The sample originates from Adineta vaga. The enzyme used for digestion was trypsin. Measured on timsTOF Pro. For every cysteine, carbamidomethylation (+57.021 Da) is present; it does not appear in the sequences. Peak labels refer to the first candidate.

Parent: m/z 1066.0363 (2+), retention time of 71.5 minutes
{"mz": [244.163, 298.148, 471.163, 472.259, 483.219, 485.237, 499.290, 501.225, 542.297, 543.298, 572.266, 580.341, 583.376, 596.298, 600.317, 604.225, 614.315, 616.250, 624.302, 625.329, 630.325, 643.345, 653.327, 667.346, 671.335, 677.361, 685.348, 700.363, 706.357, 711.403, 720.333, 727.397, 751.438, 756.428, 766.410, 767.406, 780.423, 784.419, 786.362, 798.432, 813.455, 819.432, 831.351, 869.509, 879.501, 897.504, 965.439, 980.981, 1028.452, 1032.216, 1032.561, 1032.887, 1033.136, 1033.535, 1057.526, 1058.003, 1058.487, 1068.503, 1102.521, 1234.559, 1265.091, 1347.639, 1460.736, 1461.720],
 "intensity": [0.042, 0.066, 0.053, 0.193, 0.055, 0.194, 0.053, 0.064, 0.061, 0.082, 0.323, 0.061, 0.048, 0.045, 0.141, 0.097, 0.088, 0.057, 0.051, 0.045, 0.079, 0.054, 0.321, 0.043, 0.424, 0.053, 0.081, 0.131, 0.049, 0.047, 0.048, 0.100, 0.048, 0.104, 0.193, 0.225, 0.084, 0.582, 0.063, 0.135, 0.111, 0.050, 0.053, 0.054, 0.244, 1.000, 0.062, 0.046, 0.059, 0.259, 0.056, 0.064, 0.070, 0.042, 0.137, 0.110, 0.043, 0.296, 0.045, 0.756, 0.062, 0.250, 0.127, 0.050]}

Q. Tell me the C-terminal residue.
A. Lysine, K.

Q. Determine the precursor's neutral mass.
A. That works out to 2130.058 Da: (m/z − 1.00728) × 2.

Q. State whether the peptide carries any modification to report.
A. None to report.

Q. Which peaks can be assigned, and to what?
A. 244.163 is y2 +PK; 472.259 is y4 +PM; 543.298 is y5 +A; 600.317 is y6 +G; 1234.559 is y11; 1347.639 is y12 +L; 1460.736 is y13 +L; 980.981 is y18++; 485.237 is b5; 572.266 is b6 +S; 671.335 is b7 +V; 784.419 is b8 +L; 897.504 is b9 +L; 653.327 is b7-H2O; 766.410 is b8-H2O; 879.501 is b9-H2O; 643.345 is a7; 756.428 is a8; 869.509 is a9; 1057.526 is prec-NH3++

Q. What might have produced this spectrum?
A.
* AVEGQSVLLPCETFGAPMPK (prob. 99%)

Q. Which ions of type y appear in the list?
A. y2, y4, y5, y6, y11, y12, y13 and y18.

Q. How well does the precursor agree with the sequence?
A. Referenced to the computed m/z of 1066.0318, the error is +4.3 ppm.

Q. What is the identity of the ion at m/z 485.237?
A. At m/z 485.237 the ion is b5, which denotes the first 5 residues (AVEGQ), charge 1+.

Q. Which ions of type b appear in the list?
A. b5, b6, b7, b8 and b9.